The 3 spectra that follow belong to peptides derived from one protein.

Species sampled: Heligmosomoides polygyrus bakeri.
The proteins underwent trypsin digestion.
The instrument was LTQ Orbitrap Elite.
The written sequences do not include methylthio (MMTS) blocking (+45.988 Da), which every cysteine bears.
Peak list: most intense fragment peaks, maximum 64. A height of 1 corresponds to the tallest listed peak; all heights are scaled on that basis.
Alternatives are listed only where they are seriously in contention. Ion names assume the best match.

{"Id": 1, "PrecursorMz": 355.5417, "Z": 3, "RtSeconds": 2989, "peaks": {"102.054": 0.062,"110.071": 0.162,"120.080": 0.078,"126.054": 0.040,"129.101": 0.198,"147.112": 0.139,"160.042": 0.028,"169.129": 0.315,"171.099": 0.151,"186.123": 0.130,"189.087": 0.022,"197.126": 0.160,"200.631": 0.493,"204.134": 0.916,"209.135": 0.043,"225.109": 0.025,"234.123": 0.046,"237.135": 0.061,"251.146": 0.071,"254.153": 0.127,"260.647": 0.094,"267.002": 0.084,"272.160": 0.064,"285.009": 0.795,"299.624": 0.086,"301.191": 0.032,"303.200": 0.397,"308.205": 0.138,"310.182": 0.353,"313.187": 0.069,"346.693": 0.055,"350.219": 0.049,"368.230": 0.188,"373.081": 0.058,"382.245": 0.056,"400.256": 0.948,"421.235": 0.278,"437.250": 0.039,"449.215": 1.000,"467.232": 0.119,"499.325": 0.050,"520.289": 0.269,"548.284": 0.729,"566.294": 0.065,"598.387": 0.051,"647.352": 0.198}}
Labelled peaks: y1 (147.112), y2 (204.134), y3 (303.200), y4 (400.256), y4²⁺ (200.631), y5 (499.325), y6 (598.387), y7²⁺ (368.230), b4 (467.232), b5 (566.294), y1-H2O (129.101), y2-H2O (186.123), y4-H2O (382.245), b4-H2O (449.215), b4-H2O²⁺ (225.109), b5-H2O (548.284), b6-H2O (647.352), a1 (102.054), a2 (189.087), internal-HV (237.135), internal-LHV (350.219), internal-SLHV (437.250), imm H (110.071)
Peptide matches:
* ESLHVVPVGK | 99%

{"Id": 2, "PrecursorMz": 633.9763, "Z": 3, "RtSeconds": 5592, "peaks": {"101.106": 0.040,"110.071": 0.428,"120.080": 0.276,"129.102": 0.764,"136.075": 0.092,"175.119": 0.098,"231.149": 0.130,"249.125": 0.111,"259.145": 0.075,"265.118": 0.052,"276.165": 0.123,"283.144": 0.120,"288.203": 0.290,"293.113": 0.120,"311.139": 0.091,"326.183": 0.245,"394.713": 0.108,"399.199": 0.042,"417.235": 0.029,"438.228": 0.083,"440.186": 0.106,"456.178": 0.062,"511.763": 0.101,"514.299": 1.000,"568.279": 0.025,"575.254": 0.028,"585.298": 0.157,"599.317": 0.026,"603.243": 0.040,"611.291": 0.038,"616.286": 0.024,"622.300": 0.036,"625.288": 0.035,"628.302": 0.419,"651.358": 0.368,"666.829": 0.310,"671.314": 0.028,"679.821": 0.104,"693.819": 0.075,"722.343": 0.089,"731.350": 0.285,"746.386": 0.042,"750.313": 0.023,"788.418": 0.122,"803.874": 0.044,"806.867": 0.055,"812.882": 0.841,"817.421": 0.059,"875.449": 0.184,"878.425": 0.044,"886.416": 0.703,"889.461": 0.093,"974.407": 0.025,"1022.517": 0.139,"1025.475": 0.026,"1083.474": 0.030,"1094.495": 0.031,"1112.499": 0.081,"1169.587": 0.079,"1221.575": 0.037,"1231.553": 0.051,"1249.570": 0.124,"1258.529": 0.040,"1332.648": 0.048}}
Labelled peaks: y1 (175.119), y2 (288.203), y4 (514.299), y5 (651.358), y5²⁺ (326.183), y6 (788.418), y6²⁺ (394.713), y7 (875.449), y7²⁺ (438.228), y8 (1022.517), y8²⁺ (511.763), y9 (1169.587), y9²⁺ (585.298), y10 (1332.648), y10²⁺ (666.829), y12²⁺ (812.882), y13²⁺ (886.416), b4 (568.279), b7 (1025.475), b9 (1249.570), b9²⁺ (625.288), b10²⁺ (693.819), b12²⁺ (806.867), y11-H2O²⁺ (722.343), y12-H2O²⁺ (803.874), b2-NH3 (259.145), b8-H2O (1094.495), b9-H2O (1231.553), b9-H2O²⁺ (616.286), a1 (101.106), a9 (1221.575), precursor-NH3³⁺ (628.302), internal-YE-CO (265.118), internal-FY-CO (283.144), internal-YE (293.113), internal-FY (311.139), internal-YEY (456.178), internal-FYEY (603.243), imm H (110.071), imm F (120.080), imm Y (136.075)
Peptide matches:
* KFYEYFFSHHPELR | 99%

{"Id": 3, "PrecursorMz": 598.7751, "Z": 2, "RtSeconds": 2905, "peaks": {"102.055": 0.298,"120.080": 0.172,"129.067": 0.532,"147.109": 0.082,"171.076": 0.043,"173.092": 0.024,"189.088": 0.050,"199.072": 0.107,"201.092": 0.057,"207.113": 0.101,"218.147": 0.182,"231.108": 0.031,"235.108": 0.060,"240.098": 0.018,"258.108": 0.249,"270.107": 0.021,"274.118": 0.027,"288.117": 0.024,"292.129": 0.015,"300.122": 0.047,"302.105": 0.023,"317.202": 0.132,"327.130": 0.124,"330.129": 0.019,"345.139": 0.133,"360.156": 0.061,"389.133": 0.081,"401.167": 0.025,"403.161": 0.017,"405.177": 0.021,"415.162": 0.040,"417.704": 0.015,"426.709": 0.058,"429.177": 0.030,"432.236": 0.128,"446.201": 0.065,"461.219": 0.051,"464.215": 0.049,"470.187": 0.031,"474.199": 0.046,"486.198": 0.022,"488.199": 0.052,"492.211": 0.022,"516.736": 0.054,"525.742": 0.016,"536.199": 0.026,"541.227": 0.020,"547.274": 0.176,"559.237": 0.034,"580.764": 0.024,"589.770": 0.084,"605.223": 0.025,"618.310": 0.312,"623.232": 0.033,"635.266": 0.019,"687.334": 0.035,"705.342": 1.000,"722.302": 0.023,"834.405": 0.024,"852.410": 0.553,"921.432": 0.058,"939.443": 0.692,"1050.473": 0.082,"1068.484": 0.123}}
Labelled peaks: y2 (218.147), y5 (547.274), y6 (618.310), y7 (705.342), y8 (852.410), y8²⁺ (426.709), y9 (939.443), y10 (1068.484), b2 (129.067), b3 (258.108), b4 (345.139), b5 (492.211), y7-H2O (687.334), y8-H2O (834.405), y8-H2O²⁺ (417.704), y9-H2O (921.432), y9-H2O²⁺ (461.219), y10-H2O (1050.473), y10-H2O²⁺ (525.742), b3-H2O (240.098), b4-H2O (327.130), b5-H2O (474.199), a5 (464.215), precursor-H2O²⁺ (589.770), internal-SF-CO (207.113), internal-SF (235.108), internal-AES-H2O (270.107), internal-AES (288.117), internal-DDV (330.129), internal-SADD (389.133), internal-ADDV (401.167), imm E (102.055), imm F (120.080)
Peptide matches:
* GAESFSADDVAK | 99%

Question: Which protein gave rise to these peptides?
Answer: GLOBIN domain-containing protein (HPBE_LOCUS7986, A0A183FL83).

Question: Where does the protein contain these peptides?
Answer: ESLHVVPVGK (2-11), KFYEYFFSHHPELR (21-34), GAESFSADDVAK (39-50).

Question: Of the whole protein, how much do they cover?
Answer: They cover 24% of the protein, 36 of its 148 residues.